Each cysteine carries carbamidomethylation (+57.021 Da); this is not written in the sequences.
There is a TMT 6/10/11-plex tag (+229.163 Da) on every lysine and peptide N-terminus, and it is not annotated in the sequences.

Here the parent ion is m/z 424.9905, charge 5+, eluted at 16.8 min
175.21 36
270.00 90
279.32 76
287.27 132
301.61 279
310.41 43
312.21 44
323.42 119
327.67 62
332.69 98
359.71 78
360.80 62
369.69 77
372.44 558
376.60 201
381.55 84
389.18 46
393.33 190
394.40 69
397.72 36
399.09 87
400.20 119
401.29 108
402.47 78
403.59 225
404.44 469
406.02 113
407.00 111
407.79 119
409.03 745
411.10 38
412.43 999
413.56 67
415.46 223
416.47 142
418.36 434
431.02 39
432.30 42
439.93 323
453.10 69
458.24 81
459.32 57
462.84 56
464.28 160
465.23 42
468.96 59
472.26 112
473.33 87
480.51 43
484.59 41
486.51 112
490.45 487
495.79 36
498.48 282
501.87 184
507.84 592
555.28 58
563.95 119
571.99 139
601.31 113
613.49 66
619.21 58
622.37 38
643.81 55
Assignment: AYHPHCFTCVM[Oxidation]CHR
Confidence in the match: 0.99
Precursor mass error: -0.1 ppm; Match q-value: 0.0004; Protein match: Lipoma-preferred partner (LPP, Q93052); Taxon: Homo sapiens; Measured neutral mass: 2119.916 Da
Peak labels:
175.21 36 y1
270.00 90 ?
279.32 76 ?
287.27 132 ?
301.61 279 ?
310.41 43 ?
312.21 44 y2
323.42 119 ?
327.67 62 ?
332.69 98 ?
359.71 78 ?
360.80 62 ?
369.69 77 ?
372.44 558 ?
376.60 201 ?
381.55 84 ?
389.18 46 ?
393.33 190 ?
394.40 69 ?
397.72 36 ?
399.09 87 ?
400.20 119 ?
401.29 108 ?
402.47 78 ?
403.59 225 ?
404.44 469 ?
406.02 113 ?
407.00 111 ?
407.79 119 ?
409.03 745 ?
411.10 38 ?
412.43 999 ?
413.56 67 ?
415.46 223 ?
416.47 142 ?
418.36 434 b5(2+)
431.02 39 ?
432.30 42 ?
439.93 323 y6(2+)
453.10 69 ?
458.24 81 ?
459.32 57 ?
462.84 56 ?
464.28 160 b2
465.23 42 b2+i
468.96 59 ?
472.26 112 y3
473.33 87 ?
480.51 43 ?
484.59 41 ?
486.51 112 ?
490.45 487 y7(2+)
495.79 36 ?
498.48 282 b6(2+)
501.87 184 ?
507.84 592 y11(3+)
555.28 58 ?
563.95 119 y8(2+)
571.99 139 b7(2+)
601.31 113 b3
613.49 66 ?
619.21 58 y4
622.37 38 b8(2+)
643.81 55 ?

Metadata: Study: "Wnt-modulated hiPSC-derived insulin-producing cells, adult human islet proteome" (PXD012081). Sampled organism(s): Homo sapiens. The proteins underwent trypsin digestion. Acquisition: CID on Orbitrap Fusion. Fragment tolerance: 0.5 m/z.